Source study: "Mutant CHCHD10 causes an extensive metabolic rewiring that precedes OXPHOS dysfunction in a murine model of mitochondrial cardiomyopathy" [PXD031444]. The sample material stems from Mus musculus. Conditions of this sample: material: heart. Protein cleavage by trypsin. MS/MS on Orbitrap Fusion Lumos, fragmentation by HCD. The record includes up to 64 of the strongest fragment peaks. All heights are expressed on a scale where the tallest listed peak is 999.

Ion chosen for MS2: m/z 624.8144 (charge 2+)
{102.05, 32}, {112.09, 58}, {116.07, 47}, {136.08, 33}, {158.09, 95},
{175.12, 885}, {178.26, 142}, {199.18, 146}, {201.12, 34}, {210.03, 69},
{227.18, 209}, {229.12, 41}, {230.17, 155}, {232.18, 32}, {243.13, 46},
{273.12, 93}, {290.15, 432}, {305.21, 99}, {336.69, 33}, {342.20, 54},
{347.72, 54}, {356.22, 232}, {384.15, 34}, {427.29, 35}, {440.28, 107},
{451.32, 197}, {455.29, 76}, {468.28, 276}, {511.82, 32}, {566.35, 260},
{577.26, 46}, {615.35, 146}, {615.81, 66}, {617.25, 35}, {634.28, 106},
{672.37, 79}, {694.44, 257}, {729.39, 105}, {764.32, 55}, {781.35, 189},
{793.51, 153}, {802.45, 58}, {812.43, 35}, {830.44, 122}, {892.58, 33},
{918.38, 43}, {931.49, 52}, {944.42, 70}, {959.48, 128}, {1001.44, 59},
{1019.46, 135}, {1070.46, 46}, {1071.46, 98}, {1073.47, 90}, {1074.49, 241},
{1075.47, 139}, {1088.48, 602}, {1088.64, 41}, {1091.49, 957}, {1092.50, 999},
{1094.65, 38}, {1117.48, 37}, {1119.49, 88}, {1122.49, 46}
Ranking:
#1 [TMTpro]-YFGGTEDR (almost certain)
Mods: a TMTpro tag on the N-terminus
Formula: C49[13C]7H82N12[15N]2O18
Calculated mass: 1247.6107 Da
Precursor error: +2.8 ppm
Matched intensity: 35%
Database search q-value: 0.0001
Source protein: Fascin (Fscn1, Q61553)
Protein positions: 111-118
Order not shown by the fragments: none
Peak annotations:
{102.05, 32} <immonium E>, {112.09, 58} <immonium R-NH3>, {116.07, 47} <unassigned>, {136.08, 33} <immonium Y>, {158.09, 95} <y1-NH3>,
{175.12, 885} <y1>, {178.26, 142} <unassigned>, {199.18, 146} <unassigned>, {201.12, 34} <unassigned>, {210.03, 69} <unassigned>,
{227.18, 209} <unassigned>, {229.12, 41} <unassigned>, {230.17, 155} <unassigned>, {232.18, 32} <unassigned>, {243.13, 46} <unassigned>,
{273.12, 93} <y2-NH3>, {290.15, 432} <y2>, {305.21, 99} <intact tag>, {336.69, 33} <unassigned>, {342.20, 54} <unassigned>,
{347.72, 54} <unassigned>, {356.22, 232} <unassigned>, {384.15, 34} <unassigned>, {427.29, 35} <unassigned>, {440.28, 107} <a1>,
{451.32, 197} <unassigned>, {455.29, 76} <unassigned>, {468.28, 276} <b1>, {511.82, 32} <unassigned>, {566.35, 260} <unassigned>,
{577.26, 46} <y5>, {615.35, 146} <b2>, {615.81, 66} <precursor-H2O(2+)>, {617.25, 35} <y6-NH3>, {634.28, 106} <y6>,
{672.37, 79} <b3>, {694.44, 257} <unassigned>, {729.39, 105} <b4>, {764.32, 55} <y7-NH3>, {781.35, 189} <y7>,
{793.51, 153} <unassigned>, {802.45, 58} <a5>, {812.43, 35} <b5-H2O>, {830.44, 122} <b5>, {892.58, 33} <unassigned>,
{918.38, 43} <unassigned>, {931.49, 52} <unassigned>, {944.42, 70} <unassigned>, {959.48, 128} <b6>, {1001.44, 59} <unassigned>,
{1019.46, 135} <unassigned>, {1070.46, 46} <unassigned>, {1071.46, 98} <unassigned>, {1073.47, 90} <unassigned>, {1074.49, 241} <unassigned>,
{1075.47, 139} <unassigned>, {1088.48, 602} <unassigned>, {1088.64, 41} <unassigned>, {1091.49, 957} <unassigned>, {1092.50, 999} <unassigned>,
{1094.65, 38} <unassigned>, {1117.48, 37} <unassigned>, {1119.49, 88} <unassigned>, {1122.49, 46} <unassigned>